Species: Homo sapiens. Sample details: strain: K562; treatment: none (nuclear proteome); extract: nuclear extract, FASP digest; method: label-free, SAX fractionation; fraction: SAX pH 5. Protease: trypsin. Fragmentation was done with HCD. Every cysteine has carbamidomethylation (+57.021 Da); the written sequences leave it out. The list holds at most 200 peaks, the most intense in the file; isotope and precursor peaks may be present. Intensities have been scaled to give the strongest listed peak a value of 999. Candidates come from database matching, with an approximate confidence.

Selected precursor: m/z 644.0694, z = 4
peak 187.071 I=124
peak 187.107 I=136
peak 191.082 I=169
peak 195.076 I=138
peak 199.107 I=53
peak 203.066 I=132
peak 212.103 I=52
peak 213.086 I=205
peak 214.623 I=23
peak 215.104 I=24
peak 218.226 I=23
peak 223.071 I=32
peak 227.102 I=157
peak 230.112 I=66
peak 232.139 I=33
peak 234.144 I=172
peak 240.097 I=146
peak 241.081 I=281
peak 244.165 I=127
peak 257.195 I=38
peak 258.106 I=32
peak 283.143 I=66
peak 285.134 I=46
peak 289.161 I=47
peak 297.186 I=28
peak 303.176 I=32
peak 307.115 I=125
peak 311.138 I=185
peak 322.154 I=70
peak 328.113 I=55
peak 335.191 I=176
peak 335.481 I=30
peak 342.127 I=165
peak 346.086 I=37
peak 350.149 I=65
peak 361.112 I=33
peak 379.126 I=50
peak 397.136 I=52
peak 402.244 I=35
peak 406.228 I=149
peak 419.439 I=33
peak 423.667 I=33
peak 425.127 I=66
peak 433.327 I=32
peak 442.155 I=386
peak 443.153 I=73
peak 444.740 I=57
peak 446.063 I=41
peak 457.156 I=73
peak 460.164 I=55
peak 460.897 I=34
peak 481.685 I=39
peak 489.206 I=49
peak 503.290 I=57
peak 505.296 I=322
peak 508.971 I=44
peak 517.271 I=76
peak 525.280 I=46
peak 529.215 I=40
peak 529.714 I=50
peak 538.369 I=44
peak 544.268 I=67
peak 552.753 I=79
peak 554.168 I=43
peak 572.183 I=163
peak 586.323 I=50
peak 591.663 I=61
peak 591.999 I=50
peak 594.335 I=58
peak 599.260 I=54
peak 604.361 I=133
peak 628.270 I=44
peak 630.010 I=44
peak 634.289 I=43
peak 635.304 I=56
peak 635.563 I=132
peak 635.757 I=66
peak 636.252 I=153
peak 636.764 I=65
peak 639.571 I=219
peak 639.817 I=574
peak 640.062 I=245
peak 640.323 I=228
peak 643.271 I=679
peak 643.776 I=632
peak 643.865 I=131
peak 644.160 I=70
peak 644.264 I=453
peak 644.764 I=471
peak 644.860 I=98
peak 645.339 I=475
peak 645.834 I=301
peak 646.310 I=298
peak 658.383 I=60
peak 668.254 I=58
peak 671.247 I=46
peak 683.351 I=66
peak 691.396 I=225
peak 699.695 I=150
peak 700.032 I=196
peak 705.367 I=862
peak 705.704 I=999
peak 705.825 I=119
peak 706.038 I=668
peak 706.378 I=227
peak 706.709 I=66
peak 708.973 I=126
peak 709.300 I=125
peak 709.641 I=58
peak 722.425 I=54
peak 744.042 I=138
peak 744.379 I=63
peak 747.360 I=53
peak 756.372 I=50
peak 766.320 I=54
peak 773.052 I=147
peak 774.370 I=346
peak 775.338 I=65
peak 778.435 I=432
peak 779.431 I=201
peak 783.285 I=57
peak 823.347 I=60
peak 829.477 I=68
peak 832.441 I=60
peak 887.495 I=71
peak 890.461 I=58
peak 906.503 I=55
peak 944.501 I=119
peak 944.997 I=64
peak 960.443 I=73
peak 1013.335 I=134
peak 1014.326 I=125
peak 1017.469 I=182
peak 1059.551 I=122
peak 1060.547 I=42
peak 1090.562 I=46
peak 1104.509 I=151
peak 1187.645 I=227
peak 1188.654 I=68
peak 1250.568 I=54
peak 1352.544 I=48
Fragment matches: y20(3+) M+1 (705.70), y20(3+) (705.37), y20(3+) M+2 (706.04), p-NH3(4+) (639.82), y8 (778.44), b4-H2O (442.16), y5 (505.30), b2-NH3 (241.08), y12 (1187.65), y20(3+) M+3 (706.38), y7 (691.40), p-H2O(4+) (639.57), int(DP) (213.09), y3 (335.19), y2 (234.14), int(DPE) (342.13), int(PEDDD) (572.18), int(PE) (227.10), y4 (406.23), b2-H2O (240.10), int(SV) (187.11), b9-H2O (1013.34), y6 (604.36), int(SD) (203.07), b9-NH3 (1014.33), y18(2+) (944.50), int(DPED) (457.16), y16(2+) (829.48), y12 M+1 (1188.65), a2 (230.11), y18(2+) M+1 (945.00), y17(3+) (591.66), y13(2+) (658.38), b6-H2O (668.25), y12(2+) (594.34), y9-H2O(2+) (444.74), b7-H2O (783.29), y9 (906.50), b3-NH3 (328.11), b4 (460.16), y14(2+) (722.43), int(PE-CO) (199.11), y17(3+) M+1 (592.00), int(PEDDDV) (671.25), y18(3+) (630.01), int(KK) (257.20), int(DDD) (346.09), b2 (258.11), int(DV) (215.10)
Top hit: QESDPEDDDVKKPALQSSVVATSK
Match confidence: very strong, 99%
Formula: C107H177N29O44
Precursor mass error: -0.7 ppm
Bond coverage: 16 of 23
Species: Homo sapiens
Stretches of unproven order: Q1-E2, S3-D4, P5-E6, D9-V10, P13-L15, S23-K24